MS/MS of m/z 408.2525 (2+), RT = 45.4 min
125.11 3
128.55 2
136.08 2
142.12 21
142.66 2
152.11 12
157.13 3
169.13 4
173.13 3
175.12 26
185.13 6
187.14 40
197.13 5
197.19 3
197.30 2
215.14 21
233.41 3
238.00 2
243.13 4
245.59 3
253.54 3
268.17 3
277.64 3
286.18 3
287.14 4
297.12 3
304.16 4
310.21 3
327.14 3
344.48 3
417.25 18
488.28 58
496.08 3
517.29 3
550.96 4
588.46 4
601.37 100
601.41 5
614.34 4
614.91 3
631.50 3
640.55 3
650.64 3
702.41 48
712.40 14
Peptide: LTLALER
Certainty: high
Modifications: none; Formula: C36H66N10O11; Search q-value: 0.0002; Source protein: Uncharacterized protein (THSYN_15400, A0A2K8U9I5); Position in protein: 235-241; Neutral mass: 814.490 Da
Assignments:
157.13	internal LA-CO
175.12	y1
185.13	internal LA
187.14	a2
197.13	b2-H2O
215.14	b2
243.13	internal LE
268.17	internal TLA-H2O
286.18	internal TLA
287.14	y2-NH3
304.16	y2
310.21	b3-H2O
417.25	y3
488.28	y4
601.37	y5
702.41	y6

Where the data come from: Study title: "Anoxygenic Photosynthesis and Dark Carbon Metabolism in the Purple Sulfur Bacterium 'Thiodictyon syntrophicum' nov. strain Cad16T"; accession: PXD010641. The biological source of the sample is Candidatus Thiodictyon syntrophicum str. Cad16. Sample conditions: strain: Cad16T; genome: GCA_002813775.1; material: cells from in situ dialysis bag culture; medium: autotrophic Pfennig's medium II; setting: Lake Cadagno chemocline, in situ. The digesting enzyme was trypsin. Acquisition: HCD on Q Exactive.